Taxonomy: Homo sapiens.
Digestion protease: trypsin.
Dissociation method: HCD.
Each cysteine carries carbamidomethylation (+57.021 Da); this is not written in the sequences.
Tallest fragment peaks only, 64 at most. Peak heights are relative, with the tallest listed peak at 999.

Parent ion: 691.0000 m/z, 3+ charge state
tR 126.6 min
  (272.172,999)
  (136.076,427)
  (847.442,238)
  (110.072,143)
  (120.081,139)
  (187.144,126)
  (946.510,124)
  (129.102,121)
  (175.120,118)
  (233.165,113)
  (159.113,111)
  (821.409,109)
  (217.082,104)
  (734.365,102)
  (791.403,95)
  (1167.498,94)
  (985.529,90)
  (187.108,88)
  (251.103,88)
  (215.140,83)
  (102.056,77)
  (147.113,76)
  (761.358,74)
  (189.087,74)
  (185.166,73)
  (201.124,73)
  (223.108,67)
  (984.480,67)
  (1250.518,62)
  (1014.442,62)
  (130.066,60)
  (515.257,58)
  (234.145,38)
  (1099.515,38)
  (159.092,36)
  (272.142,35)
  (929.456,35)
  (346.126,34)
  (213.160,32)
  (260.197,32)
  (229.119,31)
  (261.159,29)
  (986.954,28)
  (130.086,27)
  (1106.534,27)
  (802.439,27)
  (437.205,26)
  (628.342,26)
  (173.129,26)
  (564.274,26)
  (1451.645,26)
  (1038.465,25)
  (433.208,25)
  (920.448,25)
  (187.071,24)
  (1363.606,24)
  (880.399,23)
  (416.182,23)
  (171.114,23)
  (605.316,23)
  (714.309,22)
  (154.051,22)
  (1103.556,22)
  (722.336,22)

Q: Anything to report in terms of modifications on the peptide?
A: Yes, this peptide has deamidation on N6.

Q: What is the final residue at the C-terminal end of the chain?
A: The residue is arginine (R).

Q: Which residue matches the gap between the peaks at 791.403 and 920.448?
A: Gap 129.045: glutamate (E), residue mass 129.043.

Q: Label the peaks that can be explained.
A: 175.120 [y1] | 272.172 [y2] | 515.257 [y4] | 628.342 [y5] | 791.403 [y6] | 920.448 [y7] | 1106.534 [y8] | 761.358 [y12++] | 187.108 [b2] | 437.205 [b4] | 722.336 [b7] | 159.113 [a2] | 173.129 [int(SL-CO)] | 201.124 [int(SL)] | 223.108 [int(SY-CO)] | 229.119 [int(LN(+0.98))] | 251.103 [int(SY)] | 416.182 [int(N(+0.98)GKD)] | 102.056 [immonium E] | 136.076 [immonium Y] | 159.092 [immonium W]

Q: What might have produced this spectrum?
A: VSYSLN(+0.98)GKDWEYIQDPR
How sure: firm
Other possibilities: none

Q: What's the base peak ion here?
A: m/z 272.172 corresponds to y2, i.e. the last 2 residues (PR), charge 1+.

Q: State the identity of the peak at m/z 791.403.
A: Assignment for m/z 791.403: y6, i.e. the last 6 residues (YIQDPR), charge 1+.

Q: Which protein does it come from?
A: Neuropilin-2 (NRP2, O60462), residues 526 to 542.

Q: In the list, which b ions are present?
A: b2, b4 and b7.